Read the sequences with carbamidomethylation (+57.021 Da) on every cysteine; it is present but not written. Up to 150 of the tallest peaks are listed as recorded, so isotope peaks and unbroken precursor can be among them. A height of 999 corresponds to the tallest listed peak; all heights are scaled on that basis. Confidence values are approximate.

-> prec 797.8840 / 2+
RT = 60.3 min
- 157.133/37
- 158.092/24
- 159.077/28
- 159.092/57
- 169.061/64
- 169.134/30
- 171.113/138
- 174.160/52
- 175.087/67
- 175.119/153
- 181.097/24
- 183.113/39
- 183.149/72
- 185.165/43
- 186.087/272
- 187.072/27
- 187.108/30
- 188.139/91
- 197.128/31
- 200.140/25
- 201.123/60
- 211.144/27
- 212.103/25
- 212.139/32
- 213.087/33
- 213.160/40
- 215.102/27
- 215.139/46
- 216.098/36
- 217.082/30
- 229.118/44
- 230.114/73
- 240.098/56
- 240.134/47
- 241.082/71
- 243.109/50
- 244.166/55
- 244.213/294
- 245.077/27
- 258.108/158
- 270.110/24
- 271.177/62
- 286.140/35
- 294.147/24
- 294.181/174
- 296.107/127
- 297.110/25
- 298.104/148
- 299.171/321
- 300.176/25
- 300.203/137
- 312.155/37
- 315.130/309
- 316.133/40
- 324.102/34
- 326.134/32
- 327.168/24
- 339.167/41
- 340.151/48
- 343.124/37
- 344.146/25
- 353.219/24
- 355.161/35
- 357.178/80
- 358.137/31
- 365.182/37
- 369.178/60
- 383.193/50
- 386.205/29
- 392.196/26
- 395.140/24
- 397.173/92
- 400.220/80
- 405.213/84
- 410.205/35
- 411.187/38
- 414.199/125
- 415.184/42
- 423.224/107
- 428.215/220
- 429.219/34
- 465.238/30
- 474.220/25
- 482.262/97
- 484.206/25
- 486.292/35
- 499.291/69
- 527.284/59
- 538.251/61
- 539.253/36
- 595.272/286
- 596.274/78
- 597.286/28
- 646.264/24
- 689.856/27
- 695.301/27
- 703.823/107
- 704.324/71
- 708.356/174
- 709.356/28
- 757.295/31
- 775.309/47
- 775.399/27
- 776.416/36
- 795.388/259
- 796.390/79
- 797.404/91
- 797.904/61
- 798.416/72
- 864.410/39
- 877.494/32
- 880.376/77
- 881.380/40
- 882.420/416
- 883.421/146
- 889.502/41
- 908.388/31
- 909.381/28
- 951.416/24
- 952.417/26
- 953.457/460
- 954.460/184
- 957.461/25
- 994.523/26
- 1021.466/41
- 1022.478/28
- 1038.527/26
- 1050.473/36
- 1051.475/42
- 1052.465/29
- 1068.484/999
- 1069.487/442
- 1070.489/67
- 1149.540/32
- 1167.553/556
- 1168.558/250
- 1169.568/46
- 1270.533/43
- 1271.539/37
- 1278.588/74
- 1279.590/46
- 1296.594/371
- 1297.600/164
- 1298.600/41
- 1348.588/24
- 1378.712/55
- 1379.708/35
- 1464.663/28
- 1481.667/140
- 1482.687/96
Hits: {"IGQEVDASSLGDEFK": "confident"}
Mods: none
Formula: C68H107N17O27
Explained intensity: 68%
Bond coverage: 13 of 14
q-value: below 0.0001
Stretches of unproven order: F14-K15
Annotation: GQ-CO internal = 158.092; AS internal = 159.077; b2 = 171.113; SL-H2O internal = 183.113; GQ internal = 186.087; DA internal = 187.072; VD-CO internal = 187.108; SL internal = 201.123; VD internal = 215.102; DE-CO internal = 217.082; EV internal = 229.118; QE-CO internal = 230.114; QE-H2O internal = 240.098; DE internal = 245.077; QE internal = 258.108; a3 = 271.177; VDA internal = 286.140; y2 = 294.181; b3 = 299.171; b3+i = 300.176; GQE internal = 315.130; GQE internal+i = 316.133; EVD-H2O internal = 326.134; QEV-H2O internal = 339.167; EVD internal = 344.146; QEV internal = 357.178; a4 = 400.220; y3-H2O = 405.213; b4-H2O = 410.205; b4-NH3 = 411.187; GQEV internal = 414.199; EVDA internal = 415.184; y3 = 423.224; b4 = 428.215; b4+i = 429.219; a5 = 499.291; b5 = 527.284; y4 = 538.251; y4+i = 539.253; y5 = 595.272; y5+i = 596.274; y13-H2O^2 = 703.823; y13-H2O^2+i = 704.324; y6 = 708.356; y6+i = 709.356; y7 = 795.388; y7+i = 796.390; y8-H2O = 864.410; y8 = 882.420; y8+i = 883.421; y9 = 953.457; y9+i = 954.460; y10-H2O = 1050.473; y10-H2O+i = 1051.475; y10 = 1068.484; y10+i = 1069.487; y10+2i = 1070.489; y11-H2O = 1149.540; y11 = 1167.553; y11+i = 1168.558; y11+2i = 1169.568; y12-H2O = 1278.588; y12-H2O+i = 1279.590; y12 = 1296.594; y12+i = 1297.600; y12+2i = 1298.600; y14 = 1481.667

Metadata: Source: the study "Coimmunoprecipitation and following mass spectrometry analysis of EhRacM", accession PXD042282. Biological source: Entamoeba histolytica HM-1:IMSS. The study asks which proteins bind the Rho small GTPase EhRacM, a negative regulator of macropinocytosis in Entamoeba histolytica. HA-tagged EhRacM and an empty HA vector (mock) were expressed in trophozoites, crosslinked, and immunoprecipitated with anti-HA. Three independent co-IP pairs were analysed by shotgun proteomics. Experimental condition: strain: HM-1:IMSS; material: trophozoites; genotype: HA-EhRacM overexpression; treatment: DSP crosslinking; medium: BIS medium; extract: anti-HA co-immunoprecipitation eluate. Proteins were proteolysed with trypsin. The instrument in this experiment was Orbitrap Fusion Lumos.